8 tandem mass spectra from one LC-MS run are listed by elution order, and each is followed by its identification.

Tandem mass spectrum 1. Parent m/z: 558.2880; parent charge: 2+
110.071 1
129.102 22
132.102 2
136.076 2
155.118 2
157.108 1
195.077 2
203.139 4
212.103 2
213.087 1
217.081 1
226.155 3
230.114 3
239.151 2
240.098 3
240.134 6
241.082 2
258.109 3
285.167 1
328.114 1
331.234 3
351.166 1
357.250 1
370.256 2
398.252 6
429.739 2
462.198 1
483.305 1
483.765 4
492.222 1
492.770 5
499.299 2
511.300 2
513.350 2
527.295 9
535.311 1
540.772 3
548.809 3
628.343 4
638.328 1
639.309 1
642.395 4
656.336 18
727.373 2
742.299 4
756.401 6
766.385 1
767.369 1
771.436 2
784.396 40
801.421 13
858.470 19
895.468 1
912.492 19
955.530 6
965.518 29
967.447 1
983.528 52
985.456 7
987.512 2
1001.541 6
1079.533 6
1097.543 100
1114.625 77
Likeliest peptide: QESEERPKL
ID confidence: probable, 90%
Molecular formula: C46H78N14O18; Theoretical neutral mass: 1114.5619 Da; Intensity explained: 10%; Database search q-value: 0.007; Organism: Homo sapiens
Fragment assignments: 132.10: y1; 357.25: y3; 513.35: y4; 642.40: y5; 771.44: y6; 858.47: y7; 429.74: y7²⁺; 987.51: y8; 258.11: b2; 240.10: b2-H2O; 241.08: b2-NH3; 328.11: b3-NH3; 742.30: b6-NH3; 967.45: b8-NH3; 230.11: a2
Probably mixed in: RQIEEQKAL (2+), giving 203.14: y2; 285.17: b2; 331.23: y3; 398.25: b3; 527.30: b4; 656.34: b5; 784.40: b6; 912.49: b7; 983.53: b8

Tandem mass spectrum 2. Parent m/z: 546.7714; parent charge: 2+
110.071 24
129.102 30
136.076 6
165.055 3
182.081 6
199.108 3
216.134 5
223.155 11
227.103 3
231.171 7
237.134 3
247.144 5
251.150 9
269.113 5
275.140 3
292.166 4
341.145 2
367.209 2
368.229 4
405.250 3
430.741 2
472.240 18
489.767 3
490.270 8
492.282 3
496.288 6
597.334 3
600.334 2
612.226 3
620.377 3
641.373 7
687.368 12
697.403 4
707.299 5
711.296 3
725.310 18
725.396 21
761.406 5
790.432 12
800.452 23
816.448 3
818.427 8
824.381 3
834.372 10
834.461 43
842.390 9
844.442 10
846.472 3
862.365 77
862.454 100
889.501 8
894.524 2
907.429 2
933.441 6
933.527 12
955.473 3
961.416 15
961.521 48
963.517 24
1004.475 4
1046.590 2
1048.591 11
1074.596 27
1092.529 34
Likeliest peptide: HIEESEHVL
ID confidence: secure, 98%
Molecular formula: C47H73N13O17; Theoretical neutral mass: 1091.5247 Da; Intensity explained: 28%; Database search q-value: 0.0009; Organism: Homo sapiens
Fragment assignments: 231.17: y2; 368.23: y3; 842.39: y7; 955.47: y8; 251.15: b2; 725.31: b6; 862.37: b7; 824.38: y7-H2O; 707.30: b6-H2O; 223.16: a2; 834.37: a7; 1092.53: p; 110.07: immonium H
Probably mixed in: KYISKPENL (2+), giving 292.17: b2; 405.25: b3; 472.24: y4; 492.28: b4; 600.33: y5; 620.38: b5; 687.37: y6; 800.45: y7; 846.47: b7; 963.52: y8

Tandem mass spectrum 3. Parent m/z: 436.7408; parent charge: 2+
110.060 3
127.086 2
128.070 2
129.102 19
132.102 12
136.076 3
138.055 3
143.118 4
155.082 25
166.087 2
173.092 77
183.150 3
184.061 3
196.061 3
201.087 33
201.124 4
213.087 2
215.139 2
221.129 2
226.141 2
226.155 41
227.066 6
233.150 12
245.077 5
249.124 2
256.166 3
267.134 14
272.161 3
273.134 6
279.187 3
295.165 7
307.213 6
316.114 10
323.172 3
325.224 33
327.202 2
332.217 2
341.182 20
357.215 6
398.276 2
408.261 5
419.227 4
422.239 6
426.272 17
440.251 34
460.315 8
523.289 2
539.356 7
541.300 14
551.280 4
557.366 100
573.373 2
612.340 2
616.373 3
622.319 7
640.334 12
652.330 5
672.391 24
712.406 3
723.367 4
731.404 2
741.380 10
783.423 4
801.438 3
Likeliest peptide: AEDPKVTL
ID confidence: secure, 99%
Molecular formula: C38H65N9O14; Theoretical neutral mass: 871.4651 Da; Intensity explained: 73%; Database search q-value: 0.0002; Organism: Homo sapiens
Fragment assignments: 132.10: y1; 233.15: y2; 332.22: y3; 460.32: y4; 557.37: y5; 279.19: y5²⁺; 672.39: y6; 801.44: y7; 201.09: b2; 316.11: b3; 640.33: b6; 741.38: b7; 215.14: y2-H2O; 539.36: y5-H2O; 783.42: y7-H2O; 622.32: b6-H2O; 723.37: b7-H2O; 173.09: a2; 612.34: a6; 201.12: VT internal; 213.09: DP internal; 226.16: PK internal; 227.07: ED-H2O internal; 245.08: ED internal; 325.22: PKV internal; 341.18: DPK internal; 426.27: PKVT internal; 440.25: DPKV internal

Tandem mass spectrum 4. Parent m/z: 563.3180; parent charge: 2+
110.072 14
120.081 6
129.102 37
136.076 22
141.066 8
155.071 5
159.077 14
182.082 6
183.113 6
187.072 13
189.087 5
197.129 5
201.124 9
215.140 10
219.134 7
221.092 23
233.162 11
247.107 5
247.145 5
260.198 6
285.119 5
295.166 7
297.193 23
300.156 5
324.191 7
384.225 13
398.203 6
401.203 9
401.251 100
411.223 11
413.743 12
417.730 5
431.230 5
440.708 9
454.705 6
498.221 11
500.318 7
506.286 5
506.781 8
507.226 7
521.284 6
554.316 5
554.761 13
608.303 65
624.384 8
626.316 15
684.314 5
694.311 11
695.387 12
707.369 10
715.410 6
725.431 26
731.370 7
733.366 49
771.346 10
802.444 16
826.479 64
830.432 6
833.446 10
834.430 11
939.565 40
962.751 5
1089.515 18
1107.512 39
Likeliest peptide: GEITTLNHKL
ID confidence: secure, 99%
Molecular formula: C49H84N14O16; Theoretical neutral mass: 1124.6190 Da; Intensity explained: 23%; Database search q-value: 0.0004; Organism: Homo sapiens
Fragment assignments: 260.20: y2; 624.38: y5; 725.43: y6; 826.48: y7; 413.74: y7²⁺; 939.57: y8; 187.07: b2; 300.16: b3; 401.20: b4; 159.08: a2; 554.32: p-H2O²⁺; 110.07: immonium H

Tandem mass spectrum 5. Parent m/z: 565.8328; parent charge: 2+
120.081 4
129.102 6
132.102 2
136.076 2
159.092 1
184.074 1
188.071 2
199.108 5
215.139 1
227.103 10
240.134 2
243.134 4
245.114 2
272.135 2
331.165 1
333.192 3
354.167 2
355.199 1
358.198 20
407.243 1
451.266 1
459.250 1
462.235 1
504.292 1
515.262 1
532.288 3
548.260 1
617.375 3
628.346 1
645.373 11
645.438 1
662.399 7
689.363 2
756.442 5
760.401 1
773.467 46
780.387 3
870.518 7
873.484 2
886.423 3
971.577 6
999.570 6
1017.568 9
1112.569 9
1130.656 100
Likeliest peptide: RDFLLKPEL
ID confidence: secure, 99%
Molecular formula: C53H87N13O14; Theoretical neutral mass: 1129.6495 Da; Intensity explained: 71%; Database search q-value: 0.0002
Fragment assignments: 132.10: y1; 358.20: y3; 272.14: b2; 532.29: b4; 645.37: b5; 773.47: b6; 870.52: b7; 999.57: b8; 243.13: y2-H2O; 515.26: b4-NH3; 628.35: b5-NH3; 756.44: b6-NH3; 504.29: a4; 617.38: a5; 1130.66: p; 355.20: KPE internal; 120.08: immonium F
Probably mixed in: QELANLEKW (2+), giving 333.19: y2; 462.24: y3; 689.36: y5; 760.40: y6; 873.48: y7

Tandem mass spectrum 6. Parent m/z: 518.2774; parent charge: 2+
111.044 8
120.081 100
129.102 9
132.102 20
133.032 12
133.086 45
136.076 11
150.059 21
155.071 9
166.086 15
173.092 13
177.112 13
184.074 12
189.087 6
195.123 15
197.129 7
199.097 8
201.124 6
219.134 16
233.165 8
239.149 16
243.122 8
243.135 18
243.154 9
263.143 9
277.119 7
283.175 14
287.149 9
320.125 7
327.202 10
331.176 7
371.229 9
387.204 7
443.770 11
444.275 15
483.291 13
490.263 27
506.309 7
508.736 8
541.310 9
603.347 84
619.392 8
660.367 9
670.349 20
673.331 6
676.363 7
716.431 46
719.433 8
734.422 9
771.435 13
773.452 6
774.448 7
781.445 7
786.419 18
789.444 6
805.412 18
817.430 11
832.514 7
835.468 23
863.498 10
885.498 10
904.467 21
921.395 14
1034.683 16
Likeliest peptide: GDFLIRDSL
ID confidence: secure, 99%
Molecular formula: C46H74N12O15; Theoretical neutral mass: 1034.5397 Da; Intensity explained: 33%; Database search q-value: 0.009; Organism: Homo sapiens
Fragment assignments: 132.10: y1; 219.13: y2; 490.26: y4; 603.35: y5; 716.43: y6; 863.50: y7; 320.13: b3; 201.12: y2-H2O; 120.08: immonium F

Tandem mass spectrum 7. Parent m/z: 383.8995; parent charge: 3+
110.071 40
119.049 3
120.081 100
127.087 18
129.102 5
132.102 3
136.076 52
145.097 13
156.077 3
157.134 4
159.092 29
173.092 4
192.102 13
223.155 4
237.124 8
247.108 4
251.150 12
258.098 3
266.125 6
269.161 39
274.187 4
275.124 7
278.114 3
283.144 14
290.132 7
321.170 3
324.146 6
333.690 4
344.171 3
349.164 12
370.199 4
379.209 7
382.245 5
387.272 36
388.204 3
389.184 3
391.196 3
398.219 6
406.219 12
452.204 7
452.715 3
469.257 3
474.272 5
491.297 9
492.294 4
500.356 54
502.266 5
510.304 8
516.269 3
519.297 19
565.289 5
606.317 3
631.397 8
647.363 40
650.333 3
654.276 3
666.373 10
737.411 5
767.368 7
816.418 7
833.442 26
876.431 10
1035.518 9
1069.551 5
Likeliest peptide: KYNIMLVRL
ID confidence: secure, 99%
Molecular formula: C53H92N14O12S; Theoretical neutral mass: 1148.6740 Da; Intensity explained: 25%; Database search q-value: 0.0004; Organism: Homo sapiens
Fragment assignments: 132.10: y1; 387.27: y3; 500.36: y4; 631.40: y5; 519.30: b4; 650.33: b5; 389.18: b3-NH3; 502.27: b4-NH3; 491.30: a4; 391.20: YNI internal; 136.08: immonium Y

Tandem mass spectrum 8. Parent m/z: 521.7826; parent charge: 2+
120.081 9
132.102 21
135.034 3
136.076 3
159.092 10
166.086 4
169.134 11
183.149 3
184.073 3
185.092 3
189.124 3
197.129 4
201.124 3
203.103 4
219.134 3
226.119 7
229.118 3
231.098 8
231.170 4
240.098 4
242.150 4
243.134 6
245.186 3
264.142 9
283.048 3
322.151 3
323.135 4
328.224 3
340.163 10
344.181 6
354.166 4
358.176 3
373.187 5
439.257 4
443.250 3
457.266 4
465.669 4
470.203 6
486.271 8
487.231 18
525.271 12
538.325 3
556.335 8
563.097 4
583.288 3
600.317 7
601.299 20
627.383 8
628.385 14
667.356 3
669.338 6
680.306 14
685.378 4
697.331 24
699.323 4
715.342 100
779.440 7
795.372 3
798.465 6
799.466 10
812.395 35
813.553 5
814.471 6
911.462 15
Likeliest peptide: NPQFLDPVL
ID confidence: secure, 99%
Molecular formula: C49H75N11O14; Theoretical neutral mass: 1041.5495 Da; Intensity explained: 62%; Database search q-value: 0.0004; Organism: Homo sapiens
Fragment assignments: 132.10: y1; 231.17: y2; 328.22: y3; 443.25: y4; 556.34: y5; 340.16: b3; 487.23: b4; 600.32: b5; 715.34: b6; 812.40: b7; 911.46: b8; 538.33: y5-H2O; 322.15: b3-H2O; 323.14: b3-NH3; 470.20: b4-NH3; 583.29: b5-NH3; 697.33: b6-H2O; 795.37: b7-NH3; 169.13: PV-CO internal; 197.13: PV internal; 201.12: LD-CO internal; 226.12: PQ internal; 229.12: LD internal; 373.19: PQF internal; 486.27: PQFL internal; 601.30: PQFLD internal; 120.08: immonium F

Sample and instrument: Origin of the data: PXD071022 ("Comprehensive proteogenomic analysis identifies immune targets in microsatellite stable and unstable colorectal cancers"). The sample comes from Homo sapiens. Sample details: material: primary tumor tissue (large intestine); clinical group: colorectal adenocarcinoma; extract: HLA class I peptides (W6/32 immunoprecipitation). Protease digestion: not performed. Acquired on Orbitrap Ascend.